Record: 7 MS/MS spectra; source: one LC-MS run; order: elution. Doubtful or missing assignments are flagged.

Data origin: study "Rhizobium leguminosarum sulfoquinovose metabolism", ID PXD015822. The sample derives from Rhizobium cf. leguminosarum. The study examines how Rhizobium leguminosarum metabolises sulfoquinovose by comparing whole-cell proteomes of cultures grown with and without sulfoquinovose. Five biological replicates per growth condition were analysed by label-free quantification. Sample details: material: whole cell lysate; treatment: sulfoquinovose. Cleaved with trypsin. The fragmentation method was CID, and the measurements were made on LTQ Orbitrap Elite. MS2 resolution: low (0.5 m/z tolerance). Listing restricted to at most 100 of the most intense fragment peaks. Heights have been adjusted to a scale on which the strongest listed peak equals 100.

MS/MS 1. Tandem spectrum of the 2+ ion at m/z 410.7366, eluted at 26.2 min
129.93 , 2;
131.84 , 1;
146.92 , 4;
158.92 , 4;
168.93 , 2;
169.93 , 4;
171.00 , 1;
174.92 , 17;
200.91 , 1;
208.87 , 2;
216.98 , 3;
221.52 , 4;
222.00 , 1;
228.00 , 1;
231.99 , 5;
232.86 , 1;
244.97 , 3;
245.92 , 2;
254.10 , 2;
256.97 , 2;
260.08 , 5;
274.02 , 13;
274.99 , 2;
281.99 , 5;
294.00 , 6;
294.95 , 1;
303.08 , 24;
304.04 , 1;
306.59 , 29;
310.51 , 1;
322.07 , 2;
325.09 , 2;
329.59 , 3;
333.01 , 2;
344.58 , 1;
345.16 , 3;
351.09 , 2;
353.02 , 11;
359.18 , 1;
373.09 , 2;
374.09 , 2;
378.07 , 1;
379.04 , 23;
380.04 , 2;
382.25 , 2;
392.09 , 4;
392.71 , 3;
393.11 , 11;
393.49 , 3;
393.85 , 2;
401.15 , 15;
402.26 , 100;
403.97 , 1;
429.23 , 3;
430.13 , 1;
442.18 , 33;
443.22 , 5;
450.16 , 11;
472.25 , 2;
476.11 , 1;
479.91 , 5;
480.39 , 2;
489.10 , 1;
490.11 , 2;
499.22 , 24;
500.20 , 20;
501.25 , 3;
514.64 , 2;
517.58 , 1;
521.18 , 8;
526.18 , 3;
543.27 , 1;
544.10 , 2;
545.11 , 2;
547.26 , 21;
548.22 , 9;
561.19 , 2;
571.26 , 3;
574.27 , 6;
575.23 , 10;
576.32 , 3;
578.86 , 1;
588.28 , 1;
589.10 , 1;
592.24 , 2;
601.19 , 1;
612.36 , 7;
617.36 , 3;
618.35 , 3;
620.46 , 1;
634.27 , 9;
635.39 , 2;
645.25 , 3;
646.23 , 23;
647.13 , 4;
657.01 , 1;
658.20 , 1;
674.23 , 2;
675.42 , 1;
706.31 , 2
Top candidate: unassigned

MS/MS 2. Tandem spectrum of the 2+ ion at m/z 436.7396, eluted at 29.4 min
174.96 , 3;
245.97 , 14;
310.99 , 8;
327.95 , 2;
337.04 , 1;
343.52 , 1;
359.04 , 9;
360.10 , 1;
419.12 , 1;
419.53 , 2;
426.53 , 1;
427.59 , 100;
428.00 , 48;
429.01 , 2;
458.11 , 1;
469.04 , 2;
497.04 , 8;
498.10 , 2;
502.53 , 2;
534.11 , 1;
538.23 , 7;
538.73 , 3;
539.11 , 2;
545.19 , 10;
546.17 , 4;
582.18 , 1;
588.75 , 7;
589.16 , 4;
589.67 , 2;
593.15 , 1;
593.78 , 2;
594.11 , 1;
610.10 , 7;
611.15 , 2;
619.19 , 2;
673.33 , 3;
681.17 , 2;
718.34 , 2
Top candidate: QAQWLAR (likely)
Annotated peaks:
174.96 y1
245.97 y2
359.04 y3
545.19 y4
673.33 y5
310.99 b3-NH3
497.04 b4-NH3
610.10 b5-NH3
427.59 parent-H2O++
360.10 y3 M+1
498.10 b4-NH3 M+1
546.17 y4 M+1
611.15 b5-NH3 M+1

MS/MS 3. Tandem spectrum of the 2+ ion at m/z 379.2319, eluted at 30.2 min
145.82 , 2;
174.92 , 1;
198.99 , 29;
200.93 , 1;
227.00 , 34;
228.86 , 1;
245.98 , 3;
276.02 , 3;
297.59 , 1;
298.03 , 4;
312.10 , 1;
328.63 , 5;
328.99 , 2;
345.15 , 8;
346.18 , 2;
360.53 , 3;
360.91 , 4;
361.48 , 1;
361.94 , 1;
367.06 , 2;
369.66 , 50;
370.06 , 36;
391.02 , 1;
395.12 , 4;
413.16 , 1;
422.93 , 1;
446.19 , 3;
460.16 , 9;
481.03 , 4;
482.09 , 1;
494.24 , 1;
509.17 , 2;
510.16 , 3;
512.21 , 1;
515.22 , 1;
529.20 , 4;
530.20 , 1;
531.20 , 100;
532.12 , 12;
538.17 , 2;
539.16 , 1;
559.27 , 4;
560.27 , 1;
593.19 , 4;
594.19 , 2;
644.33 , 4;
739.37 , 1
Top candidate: LLADVAR (probable)
Residues whose order the peaks leave open: A6-R7
Annotated peaks:
245.98 y2
345.15 y3
460.16 y4
531.20 y5
644.33 y6
227.00 b2
298.03 b3
413.16 b4
395.12 b4-H2O
198.99 a2
370.06 parent-H2O++
532.12 y5 M+1

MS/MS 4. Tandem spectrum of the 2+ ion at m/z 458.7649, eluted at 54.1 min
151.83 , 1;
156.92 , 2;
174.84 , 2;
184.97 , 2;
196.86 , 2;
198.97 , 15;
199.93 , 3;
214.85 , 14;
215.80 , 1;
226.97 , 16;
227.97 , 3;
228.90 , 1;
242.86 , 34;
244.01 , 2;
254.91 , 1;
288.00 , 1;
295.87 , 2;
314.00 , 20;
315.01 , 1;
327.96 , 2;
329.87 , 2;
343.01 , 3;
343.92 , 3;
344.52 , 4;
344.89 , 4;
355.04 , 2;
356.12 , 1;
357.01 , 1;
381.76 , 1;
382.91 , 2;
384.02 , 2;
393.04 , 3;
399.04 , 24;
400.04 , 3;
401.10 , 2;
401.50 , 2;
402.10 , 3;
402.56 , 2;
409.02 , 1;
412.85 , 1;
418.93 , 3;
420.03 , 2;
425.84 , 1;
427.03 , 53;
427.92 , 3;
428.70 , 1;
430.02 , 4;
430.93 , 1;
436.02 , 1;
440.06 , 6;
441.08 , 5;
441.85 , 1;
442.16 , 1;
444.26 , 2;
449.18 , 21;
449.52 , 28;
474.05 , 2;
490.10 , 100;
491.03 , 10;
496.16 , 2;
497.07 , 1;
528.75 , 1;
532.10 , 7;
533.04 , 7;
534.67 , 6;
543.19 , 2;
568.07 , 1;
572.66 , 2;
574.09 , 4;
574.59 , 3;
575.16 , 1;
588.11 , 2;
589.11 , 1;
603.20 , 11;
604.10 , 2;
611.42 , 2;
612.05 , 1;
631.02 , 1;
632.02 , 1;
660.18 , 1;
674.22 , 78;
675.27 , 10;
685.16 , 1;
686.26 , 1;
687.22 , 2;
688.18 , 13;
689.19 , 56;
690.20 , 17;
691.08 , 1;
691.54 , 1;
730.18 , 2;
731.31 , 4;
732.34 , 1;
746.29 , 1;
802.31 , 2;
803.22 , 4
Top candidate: LEAIPAFR (possible)
Annotated peaks:
393.04 y3
490.10 y4
603.20 y5
674.22 y6
803.22 y7
402.10 y7++
242.86 b2
314.00 b3
427.03 b4
214.85 a2
496.16 a5
449.52 parent-H2O++
427.92 b4 M+1
491.03 y4 M+1
604.10 y5 M+1
675.27 y6 M+1

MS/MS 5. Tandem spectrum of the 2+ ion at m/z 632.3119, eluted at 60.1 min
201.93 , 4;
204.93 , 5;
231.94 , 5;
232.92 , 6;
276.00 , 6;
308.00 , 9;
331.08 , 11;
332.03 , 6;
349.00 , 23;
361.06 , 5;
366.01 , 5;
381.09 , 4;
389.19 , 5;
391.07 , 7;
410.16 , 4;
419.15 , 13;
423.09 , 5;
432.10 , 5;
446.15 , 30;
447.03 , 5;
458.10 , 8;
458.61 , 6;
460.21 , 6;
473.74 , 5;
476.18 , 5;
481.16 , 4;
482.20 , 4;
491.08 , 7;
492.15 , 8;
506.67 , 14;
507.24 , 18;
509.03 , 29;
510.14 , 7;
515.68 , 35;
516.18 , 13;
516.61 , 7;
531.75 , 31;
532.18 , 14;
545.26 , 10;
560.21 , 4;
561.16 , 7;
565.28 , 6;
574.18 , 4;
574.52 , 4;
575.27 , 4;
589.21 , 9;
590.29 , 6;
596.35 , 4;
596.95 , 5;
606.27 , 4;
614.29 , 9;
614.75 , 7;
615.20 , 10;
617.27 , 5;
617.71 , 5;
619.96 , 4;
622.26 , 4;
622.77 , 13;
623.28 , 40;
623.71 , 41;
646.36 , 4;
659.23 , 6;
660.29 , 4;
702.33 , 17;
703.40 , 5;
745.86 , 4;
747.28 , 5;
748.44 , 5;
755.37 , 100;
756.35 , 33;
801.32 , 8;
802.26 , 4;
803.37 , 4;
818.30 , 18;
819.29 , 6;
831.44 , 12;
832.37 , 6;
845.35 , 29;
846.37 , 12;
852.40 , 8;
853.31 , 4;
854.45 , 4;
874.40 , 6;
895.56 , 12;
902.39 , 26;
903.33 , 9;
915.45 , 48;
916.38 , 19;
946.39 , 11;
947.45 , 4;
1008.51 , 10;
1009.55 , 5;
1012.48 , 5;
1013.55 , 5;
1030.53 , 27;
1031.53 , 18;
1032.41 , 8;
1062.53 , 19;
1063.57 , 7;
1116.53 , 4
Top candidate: NSFC(+57.02)PLVDVGR (confident)
Residues whose order the peaks leave open: N1-S2, D8-R11
Annotated peaks:
446.15 y4
545.26 y5
755.37 y7
915.45 y8
1062.53 y9
531.75 y9++
201.93 b2
349.00 b3
509.03 b4
606.27 b5
818.30 b7
491.08 b4-H2O
492.15 b4-NH3
589.21 b5-NH3
801.32 b7-NH3
481.16 a4
331.08 b3-H2O or y3
623.71 parent-H2O++
447.03 y4 M+1
510.14 b4 M+1
756.35 y7 M+1
802.26 b7-NH3 M+1
819.29 b7 M+1
916.38 y8 M+1
1063.57 y9 M+1

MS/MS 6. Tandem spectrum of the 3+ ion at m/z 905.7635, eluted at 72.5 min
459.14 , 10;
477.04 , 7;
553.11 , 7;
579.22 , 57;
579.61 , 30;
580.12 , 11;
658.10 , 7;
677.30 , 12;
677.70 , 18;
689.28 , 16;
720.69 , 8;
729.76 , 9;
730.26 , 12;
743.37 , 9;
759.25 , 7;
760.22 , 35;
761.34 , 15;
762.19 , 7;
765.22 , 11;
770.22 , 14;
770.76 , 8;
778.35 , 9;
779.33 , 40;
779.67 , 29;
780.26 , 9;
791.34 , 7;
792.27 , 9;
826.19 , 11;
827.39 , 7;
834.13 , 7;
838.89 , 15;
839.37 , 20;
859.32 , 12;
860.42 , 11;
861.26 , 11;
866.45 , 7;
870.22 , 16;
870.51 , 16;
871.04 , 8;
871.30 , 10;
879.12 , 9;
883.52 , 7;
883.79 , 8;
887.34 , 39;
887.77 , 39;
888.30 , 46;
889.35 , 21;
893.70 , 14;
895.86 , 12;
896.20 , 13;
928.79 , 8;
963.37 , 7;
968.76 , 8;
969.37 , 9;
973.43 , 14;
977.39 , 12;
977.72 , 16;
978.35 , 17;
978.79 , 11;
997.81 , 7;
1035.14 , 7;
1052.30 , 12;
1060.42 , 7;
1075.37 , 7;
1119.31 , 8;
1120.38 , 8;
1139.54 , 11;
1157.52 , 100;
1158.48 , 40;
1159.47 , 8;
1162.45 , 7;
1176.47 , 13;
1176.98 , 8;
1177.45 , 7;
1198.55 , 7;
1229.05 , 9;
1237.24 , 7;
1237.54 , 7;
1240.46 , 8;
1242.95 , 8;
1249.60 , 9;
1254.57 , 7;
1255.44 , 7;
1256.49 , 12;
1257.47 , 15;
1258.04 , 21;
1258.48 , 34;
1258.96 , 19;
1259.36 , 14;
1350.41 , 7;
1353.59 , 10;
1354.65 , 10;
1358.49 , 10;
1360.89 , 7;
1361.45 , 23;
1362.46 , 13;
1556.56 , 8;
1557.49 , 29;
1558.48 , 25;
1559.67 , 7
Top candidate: unknown

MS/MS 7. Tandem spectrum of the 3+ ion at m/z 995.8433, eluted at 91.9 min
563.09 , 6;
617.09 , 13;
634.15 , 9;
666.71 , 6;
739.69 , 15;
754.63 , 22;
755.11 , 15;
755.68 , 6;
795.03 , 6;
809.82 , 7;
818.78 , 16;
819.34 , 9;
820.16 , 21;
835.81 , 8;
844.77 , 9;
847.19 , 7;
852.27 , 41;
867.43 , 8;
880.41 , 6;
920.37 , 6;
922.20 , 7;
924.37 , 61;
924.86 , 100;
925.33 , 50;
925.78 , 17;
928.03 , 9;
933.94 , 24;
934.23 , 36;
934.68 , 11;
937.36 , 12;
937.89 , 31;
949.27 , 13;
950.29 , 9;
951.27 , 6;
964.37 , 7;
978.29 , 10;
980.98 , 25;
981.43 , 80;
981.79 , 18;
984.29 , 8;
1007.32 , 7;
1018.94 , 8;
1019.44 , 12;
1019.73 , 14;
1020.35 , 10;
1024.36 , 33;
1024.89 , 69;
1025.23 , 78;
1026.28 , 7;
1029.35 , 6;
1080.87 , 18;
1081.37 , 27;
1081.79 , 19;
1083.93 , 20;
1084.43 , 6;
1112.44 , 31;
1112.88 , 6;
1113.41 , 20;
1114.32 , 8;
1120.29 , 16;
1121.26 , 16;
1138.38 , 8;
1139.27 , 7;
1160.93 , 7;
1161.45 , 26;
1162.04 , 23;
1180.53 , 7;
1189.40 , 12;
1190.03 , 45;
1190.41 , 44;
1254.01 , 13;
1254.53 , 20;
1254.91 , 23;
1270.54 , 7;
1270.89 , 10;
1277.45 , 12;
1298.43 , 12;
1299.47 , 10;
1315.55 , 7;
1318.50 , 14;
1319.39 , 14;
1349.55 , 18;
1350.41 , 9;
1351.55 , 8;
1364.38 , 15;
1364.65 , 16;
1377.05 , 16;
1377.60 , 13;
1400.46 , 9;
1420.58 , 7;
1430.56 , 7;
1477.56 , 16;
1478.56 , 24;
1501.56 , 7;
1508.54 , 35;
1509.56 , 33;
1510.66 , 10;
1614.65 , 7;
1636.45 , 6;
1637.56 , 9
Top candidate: GGGVILHNASIC(+57.02)AVQPLWYEPIYNVSK (likely)
Annotated peaks:
820.16 y7
949.27 y8
1112.44 y9
1298.43 y10
1508.54 y12
818.78 y13++
634.15 b7
819.34 b9
1019.44 b11
1349.55 b14
1477.56 b15
739.69 b15++
844.77 b17++
937.89 b18++
1018.94 b19++
1377.05 b25++
809.82 y13-H2O++
1161.45 b12-H2O
1083.93 y18++ or b20++
950.29 y8 M+1
1299.47 y10 M+1
1350.41 b14 M+1
1509.56 y12 M+1